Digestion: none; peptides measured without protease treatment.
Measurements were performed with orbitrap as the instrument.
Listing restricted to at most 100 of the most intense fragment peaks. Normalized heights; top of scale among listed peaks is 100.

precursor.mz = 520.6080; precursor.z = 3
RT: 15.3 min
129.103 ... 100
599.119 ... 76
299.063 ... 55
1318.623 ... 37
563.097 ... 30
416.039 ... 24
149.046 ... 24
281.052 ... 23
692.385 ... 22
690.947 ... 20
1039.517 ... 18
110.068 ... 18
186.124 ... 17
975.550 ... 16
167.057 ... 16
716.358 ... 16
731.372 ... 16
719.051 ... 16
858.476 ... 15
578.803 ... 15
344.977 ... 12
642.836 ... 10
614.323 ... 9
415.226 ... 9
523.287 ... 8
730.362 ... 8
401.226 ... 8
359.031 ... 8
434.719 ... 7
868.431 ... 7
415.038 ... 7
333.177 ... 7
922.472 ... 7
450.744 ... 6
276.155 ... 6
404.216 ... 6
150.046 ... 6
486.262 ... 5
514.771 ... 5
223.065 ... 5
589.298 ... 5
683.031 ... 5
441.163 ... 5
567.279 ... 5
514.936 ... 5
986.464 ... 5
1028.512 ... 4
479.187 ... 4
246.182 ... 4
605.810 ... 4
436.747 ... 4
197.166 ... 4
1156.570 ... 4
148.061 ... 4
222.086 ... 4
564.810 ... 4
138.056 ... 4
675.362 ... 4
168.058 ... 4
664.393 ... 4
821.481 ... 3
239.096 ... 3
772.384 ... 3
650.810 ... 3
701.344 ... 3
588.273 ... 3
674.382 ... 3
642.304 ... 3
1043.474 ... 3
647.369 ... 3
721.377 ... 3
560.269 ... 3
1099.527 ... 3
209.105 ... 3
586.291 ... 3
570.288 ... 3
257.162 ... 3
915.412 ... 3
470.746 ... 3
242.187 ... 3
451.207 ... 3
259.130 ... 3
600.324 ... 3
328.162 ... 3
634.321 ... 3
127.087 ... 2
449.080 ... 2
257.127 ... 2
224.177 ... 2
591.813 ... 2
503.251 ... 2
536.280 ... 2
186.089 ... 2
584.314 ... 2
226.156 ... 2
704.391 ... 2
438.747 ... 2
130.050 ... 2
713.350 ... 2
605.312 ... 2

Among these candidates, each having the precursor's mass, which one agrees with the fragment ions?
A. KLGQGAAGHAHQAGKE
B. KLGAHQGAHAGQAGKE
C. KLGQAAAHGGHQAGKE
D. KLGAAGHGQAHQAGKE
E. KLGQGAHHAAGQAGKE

Choose E, KLGQGAHHAAGQAGKE. b and y ions matched: 13 for A, 17 for B, 12 for C, 15 for D and 21 for E.

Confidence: 0.99
Assignments:
- y14, 1318.623
- b7, 692.385
- y15(2+), 716.358
- y8, 731.372
- b12(2+), 578.803
- b14(2+), 642.836
- b13(2+), 614.323
- b8(2+), 415.226
- y9(2+), 434.719
- y9, 868.431
- y3, 333.177
- b9(2+), 450.744
- y2, 276.155
- y4, 404.216
- b10(2+), 486.262
- b11(2+), 514.771
- y6, 589.298
- y12(2+), 567.279
- precursor-NH3(3+), 514.936
- b13-NH3(2+), 605.810
- y1, 148.061
- b7-NH3, 675.362
- a7, 664.393
- y14-H2O(2+), 650.810
- b7-H2O, 674.382
- b12-NH3(2+), 570.288
- internal AGK, 257.162
- b2, 242.187
- y2-NH3, 259.130
- internal AAGQ, 328.162
- b14-NH3(2+), 634.321
- internal QGA, 257.127
- b2-H2O, 224.177
- y10(2+), 503.251
- y1-H2O, 130.050
- y8-H2O, 713.350
- b13-H2O(2+), 605.312